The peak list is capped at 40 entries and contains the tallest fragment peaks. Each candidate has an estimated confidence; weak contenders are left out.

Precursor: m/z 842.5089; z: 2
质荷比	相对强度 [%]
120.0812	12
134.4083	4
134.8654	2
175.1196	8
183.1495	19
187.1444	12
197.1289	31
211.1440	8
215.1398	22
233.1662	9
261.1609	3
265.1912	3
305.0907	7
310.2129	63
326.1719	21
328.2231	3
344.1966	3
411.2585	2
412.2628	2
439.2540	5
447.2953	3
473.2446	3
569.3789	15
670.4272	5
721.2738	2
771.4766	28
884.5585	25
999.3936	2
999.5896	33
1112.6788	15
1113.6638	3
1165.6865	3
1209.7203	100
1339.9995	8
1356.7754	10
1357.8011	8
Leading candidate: LTLFPLDITTPLALR (very strong)
Modified residues: none; Error: +3.7 ppm; Matched intensity: 89%; Cleavages seen: 10 of 14; Protein's organism: Sordaria macrospora; Order not fixed by the main ion series: L1-T2, P11-L14
Ions assigned: 175.1196 (y1+ +R), 569.3789 (y5+), 670.4272 (y6+ +T), 771.4766 (y7+ +T), 884.5585 (y8+ +I), 999.5896 (y9+ +D), 1112.6788 (y10+ +L), 1209.7203 (y11+ +P), 1356.7754 (y12+ +F), 215.1398 (b2+ +LT), 328.2231 (b3+ +L), 197.1289 (b2-H2O+), 310.2129 (b3-H2O+), 187.1444 (a2+), 183.1495 (int PL-CO), 211.1440 (int PL), 233.1662 (int LF-CO), 261.1609 (int LF), 326.1719 (int PLD), 439.2540 (int PLDI), 473.2446 (int FPLD), 120.0812 (Imm-F)

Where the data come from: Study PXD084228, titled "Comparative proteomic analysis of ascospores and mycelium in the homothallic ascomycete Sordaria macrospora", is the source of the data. The sample analysed here came from Sordaria macrospora. Sample conditions: genotype: wild type; medium: SWG medium. Proteins were digested with trypsin. The peptide ions were fragmented by HCD; the mass spectrometer was Q Exactive HF.